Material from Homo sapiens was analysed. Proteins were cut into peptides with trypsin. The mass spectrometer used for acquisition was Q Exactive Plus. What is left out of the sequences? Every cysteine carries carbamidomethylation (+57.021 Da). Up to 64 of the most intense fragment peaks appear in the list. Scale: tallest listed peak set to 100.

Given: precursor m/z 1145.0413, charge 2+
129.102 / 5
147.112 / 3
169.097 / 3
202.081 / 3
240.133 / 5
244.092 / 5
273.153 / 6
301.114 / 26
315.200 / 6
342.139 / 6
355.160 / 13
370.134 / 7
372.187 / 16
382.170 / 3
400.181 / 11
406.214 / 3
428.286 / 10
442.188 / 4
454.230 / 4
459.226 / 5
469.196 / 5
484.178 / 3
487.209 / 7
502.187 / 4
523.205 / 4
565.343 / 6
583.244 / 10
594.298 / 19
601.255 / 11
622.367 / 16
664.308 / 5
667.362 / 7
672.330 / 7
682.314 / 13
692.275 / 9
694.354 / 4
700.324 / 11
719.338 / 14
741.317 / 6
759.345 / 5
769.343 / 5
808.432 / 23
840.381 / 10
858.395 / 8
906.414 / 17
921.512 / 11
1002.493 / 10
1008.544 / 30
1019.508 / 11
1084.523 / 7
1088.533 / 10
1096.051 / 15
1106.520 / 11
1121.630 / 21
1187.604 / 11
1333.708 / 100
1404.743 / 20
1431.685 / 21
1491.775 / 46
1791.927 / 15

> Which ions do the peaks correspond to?
129.10 (y1-H2O), 147.11 (y1), 169.10 (internal AP), 202.08 (internal SGG), 244.09 (internal GAD), 301.11 (b4), 315.20 (y3-H3PO4), 372.19 (a5), 382.17 (b5-H2O), 400.18 (b5), 428.29 (y4-H3PO4), 469.20 (b6-H2O), 487.21 (b6), 565.34 (y5-H3PO4), 583.24 (b8-H2O), 601.26 (b8), 622.37 (y6-H3PO4), 667.36 (y13-H3PO4^2), 672.33 (a9), 682.31 (b9-H2O), 700.32 (b9), 769.34 (b10-H2O), 808.43 (y8-H3PO4), 840.38 (b11-H2O), 858.40 (b11), 906.41 (y8), 921.51 (y9-H3PO4), 1008.54 (y10-H3PO4), 1096.05 (parent-H3PO4^2), 1106.52 (y10), 1121.63 (y11-H3PO4), 1333.71 (y13-H3PO4), 1404.74 (y14-H3PO4), 1431.69 (y13), 1491.78 (y15-H3PO4), 1791.93 (y19-H3PO4)

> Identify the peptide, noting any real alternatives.
1) GGADVSGGVSAPDISLGEGHLS(+79.97)VK | near certain

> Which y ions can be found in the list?
y1, y8, y10 and y13.